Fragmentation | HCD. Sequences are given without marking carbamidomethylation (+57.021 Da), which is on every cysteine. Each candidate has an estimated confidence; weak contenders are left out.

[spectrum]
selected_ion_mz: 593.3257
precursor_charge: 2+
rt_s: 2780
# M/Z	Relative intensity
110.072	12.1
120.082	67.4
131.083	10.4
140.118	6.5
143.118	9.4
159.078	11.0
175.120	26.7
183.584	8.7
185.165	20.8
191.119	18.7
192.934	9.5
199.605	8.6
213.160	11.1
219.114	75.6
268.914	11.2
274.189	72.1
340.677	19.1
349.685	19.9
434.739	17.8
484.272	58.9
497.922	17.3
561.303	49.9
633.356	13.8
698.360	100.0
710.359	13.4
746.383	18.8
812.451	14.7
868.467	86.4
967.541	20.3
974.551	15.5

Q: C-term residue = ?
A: Arginine [R].

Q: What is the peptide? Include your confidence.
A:
1. FAVGLHTGEVR [99%]

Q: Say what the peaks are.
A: y6 (698.36); y8 (868.47); b2 (219.11); y2 (274.19); imm(F) (120.08); y9(2+) (484.27); y5 (561.30); y1 (175.12); y9 (967.54); y6(2+) (349.69); y6-H2O(2+) (340.68); a2 (191.12); y8(2+) (434.74); imm(H) (110.07); internal-TG (159.08); internal-TG-CO (131.08)